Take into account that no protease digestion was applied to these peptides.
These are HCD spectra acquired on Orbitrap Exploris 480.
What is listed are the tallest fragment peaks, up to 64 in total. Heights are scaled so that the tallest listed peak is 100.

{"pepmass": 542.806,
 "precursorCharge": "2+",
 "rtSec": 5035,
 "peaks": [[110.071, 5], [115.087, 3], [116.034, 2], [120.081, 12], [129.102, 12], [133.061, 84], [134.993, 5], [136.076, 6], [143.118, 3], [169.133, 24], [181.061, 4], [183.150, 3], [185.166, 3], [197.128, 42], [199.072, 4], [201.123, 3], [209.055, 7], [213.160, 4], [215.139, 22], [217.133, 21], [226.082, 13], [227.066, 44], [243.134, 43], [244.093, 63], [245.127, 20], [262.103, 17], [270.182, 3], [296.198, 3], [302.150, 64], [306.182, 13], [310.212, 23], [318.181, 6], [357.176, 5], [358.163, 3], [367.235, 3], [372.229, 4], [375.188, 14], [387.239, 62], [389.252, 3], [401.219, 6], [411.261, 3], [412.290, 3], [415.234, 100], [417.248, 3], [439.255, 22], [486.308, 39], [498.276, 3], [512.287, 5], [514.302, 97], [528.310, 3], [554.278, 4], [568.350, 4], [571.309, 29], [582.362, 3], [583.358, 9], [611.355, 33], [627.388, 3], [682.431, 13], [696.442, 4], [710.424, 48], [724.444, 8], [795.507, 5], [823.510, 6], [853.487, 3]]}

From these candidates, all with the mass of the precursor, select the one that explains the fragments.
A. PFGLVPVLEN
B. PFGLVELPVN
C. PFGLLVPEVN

Which one? A, PFGLVPVLEN. Matched ions (b and y): 11 for A, 7 for B and 8 for C.

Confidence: 99%
Peak identities: [(116.03, "y1-NH3"), (120.08, "immonium F"), (133.06, "y1"), (169.13, "internal-VP-CO"), (185.17, "internal-LV-CO"), (197.13, "internal-VP"), (213.16, "internal-LV"), (215.14, "internal-LE-CO"), (217.13, "a2"), (243.13, "internal-LE"), (244.09, "y2-H2O"), (245.13, "b2"), (262.10, "y2"), (270.18, "internal-GLV"), (296.20, "internal-VPV"), (302.15, "b3"), (310.21, "internal-LVP"), (318.18, "internal-FGL"), (357.18, "y3-H2O"), (358.16, "y3-NH3"), (367.24, "internal-GLVP"), (375.19, "y3"), (387.24, "a4"), (415.23, "b4"), (417.25, "internal-FGLV"), (439.26, "internal-PVLE"), (486.31, "a5"), (514.30, "b5"), (554.28, "y5-NH3"), (571.31, "y5"), (583.36, "a6"), (611.36, "b6"), (682.43, "a7"), (710.42, "b7"), (795.51, "a8"), (823.51, "b8")]